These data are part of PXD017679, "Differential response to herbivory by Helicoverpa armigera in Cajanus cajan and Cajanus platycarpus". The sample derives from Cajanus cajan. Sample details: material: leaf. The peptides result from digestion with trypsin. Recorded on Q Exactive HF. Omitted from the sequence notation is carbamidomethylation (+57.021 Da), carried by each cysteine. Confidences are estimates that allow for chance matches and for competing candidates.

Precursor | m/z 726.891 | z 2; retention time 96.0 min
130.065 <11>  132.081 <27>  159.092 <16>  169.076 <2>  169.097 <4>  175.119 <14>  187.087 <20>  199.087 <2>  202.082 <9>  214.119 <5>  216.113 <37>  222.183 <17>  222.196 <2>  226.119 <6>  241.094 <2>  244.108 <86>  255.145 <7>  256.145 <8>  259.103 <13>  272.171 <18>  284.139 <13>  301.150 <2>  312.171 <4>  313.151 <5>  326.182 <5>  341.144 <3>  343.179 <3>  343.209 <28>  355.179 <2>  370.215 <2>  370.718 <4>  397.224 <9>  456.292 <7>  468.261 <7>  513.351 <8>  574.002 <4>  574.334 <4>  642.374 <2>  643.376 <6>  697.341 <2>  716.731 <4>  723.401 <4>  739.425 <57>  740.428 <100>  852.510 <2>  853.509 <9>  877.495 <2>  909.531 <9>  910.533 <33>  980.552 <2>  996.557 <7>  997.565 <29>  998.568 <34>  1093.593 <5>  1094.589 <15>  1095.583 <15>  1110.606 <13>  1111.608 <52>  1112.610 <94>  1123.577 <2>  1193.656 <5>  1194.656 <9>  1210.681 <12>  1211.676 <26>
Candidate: GWVNSGLPWIAPR
Chance of being right: 99%
Modified residues: none; Chemical formula: C69H101N19O16; Theoretical neutral mass: 1451.7674 Da; Explained intensity: 36%; Bond coverage: 11 of 12; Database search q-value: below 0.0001; Source protein: Uncharacterized protein At4g01050 family (KK1_002305, A0A151SMS0); Location: 201-213; Species: Cajanus cajan; Precursor neutral mass: 1451.767 Da; Stretches of unproven order: G1-W2
Annotated peaks:
175.12  y1
272.17  y2
343.21  y3
456.29  y4
642.37  y5
739.43  y6
370.22  y6²⁺
852.51  y7
909.53  y8
996.56  y9
1110.61  y10
244.11  b2
343.18  b3
255.15  y2-NH3
326.18  y3-NH3
216.11  a2
241.09  int(NSG-H2O)
259.10  int(NSG)
301.15  int(VNS)
397.22  int(LPW)
468.26  int(PWIA)
159.09  W immonium